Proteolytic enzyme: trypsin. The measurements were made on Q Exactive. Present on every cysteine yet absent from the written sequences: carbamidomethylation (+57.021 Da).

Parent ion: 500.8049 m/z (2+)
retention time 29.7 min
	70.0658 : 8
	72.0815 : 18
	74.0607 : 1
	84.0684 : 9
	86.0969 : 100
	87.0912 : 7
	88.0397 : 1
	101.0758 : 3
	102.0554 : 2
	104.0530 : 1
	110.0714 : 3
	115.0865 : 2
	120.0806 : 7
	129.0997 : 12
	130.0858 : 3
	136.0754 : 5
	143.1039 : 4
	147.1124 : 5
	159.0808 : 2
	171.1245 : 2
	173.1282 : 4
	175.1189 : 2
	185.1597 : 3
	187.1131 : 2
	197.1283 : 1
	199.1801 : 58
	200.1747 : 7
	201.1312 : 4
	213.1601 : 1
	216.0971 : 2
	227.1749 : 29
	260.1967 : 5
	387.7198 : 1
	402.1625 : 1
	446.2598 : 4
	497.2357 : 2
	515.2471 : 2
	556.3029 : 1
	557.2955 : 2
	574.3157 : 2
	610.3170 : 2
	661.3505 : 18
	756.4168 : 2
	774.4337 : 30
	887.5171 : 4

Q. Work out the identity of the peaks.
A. imm(L/I) (86.10), a2 (199.18), y7 (774.43), b2 (227.17), y6 (661.35), y1 (147.11), y2 (260.20), y8 (887.52), y4 (446.26), y1-NH3 (130.09), y5 (574.32), imm(E) (102.06), y5-NH3 (557.30), y7-H2O (756.42), int(SQ) (216.10), y7++ (387.72), y5-H2O (556.30), int(SQGE) (402.16)

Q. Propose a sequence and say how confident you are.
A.
1. LLLSQGELK: 0.99

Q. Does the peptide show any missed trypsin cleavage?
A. Missed cleavages: none.

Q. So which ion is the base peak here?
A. The signal at m/z 86.0969 corresponds to imm(L/I), namely the immonium ion of leucine or isoleucine.

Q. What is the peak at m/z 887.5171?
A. The peak at m/z 887.5171 belongs to y8, i.e. the last 8 residues (LLSQGELK), charge 1+.